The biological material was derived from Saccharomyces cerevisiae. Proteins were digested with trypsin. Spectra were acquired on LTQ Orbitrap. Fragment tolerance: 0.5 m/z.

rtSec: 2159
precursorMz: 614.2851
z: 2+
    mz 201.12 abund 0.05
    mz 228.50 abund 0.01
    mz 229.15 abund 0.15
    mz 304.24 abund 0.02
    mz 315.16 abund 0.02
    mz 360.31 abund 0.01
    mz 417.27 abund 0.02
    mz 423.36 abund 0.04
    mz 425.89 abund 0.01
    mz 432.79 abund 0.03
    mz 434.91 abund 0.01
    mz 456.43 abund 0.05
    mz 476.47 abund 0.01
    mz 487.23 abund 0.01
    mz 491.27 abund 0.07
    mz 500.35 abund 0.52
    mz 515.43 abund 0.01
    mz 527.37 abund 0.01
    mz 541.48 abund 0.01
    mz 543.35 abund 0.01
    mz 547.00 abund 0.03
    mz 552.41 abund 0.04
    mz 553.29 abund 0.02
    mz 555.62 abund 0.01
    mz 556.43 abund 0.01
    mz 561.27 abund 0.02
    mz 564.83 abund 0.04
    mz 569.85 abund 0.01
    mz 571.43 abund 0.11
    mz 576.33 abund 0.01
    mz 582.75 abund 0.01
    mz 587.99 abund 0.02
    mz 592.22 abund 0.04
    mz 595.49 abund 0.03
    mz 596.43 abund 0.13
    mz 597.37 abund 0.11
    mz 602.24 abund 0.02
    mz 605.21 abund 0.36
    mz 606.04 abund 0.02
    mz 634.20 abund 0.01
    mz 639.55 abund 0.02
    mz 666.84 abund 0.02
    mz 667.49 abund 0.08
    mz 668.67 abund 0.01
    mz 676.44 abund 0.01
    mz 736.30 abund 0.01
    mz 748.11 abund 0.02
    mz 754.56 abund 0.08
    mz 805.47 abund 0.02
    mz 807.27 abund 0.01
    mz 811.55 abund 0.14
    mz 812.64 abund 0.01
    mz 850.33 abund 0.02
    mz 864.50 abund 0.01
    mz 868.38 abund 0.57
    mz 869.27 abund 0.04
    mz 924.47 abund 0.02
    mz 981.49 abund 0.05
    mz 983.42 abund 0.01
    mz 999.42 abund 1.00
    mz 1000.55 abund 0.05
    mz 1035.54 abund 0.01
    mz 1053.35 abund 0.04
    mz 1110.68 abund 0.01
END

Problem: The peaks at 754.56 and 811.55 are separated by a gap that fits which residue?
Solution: The match is glycine (G): gap 56.99, residue mass 57.02.

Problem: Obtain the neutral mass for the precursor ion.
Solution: Using (m/z − 1.00728) × 2, the mass is 1226.556 Da.

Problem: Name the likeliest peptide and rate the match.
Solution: VEMGGSDELER(+6.02)
Confidence in the match: 99%
Not ruled out: n/a

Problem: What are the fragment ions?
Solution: 201.12 -> a2, 229.15 -> b2, 417.27 -> b4, 423.36 -> y3, 456.43 -> b5-H2O, 500.35 -> y9^2, 552.41 -> y4, 553.29 -> y4 M+1, 561.27 -> b6, 564.83 -> y10^2, 605.21 -> precursor-H2O^2, 667.49 -> y5, 668.67 -> y5 M+1, 754.56 -> y6, 805.47 -> b8, 811.55 -> y7, 812.64 -> y7 M+1, 868.38 -> y8, 869.27 -> y8 M+1, 981.49 -> y9-H2O, 999.42 -> y9, 1000.55 -> y9 M+1

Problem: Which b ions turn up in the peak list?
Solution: b2, b4, b6 and b8.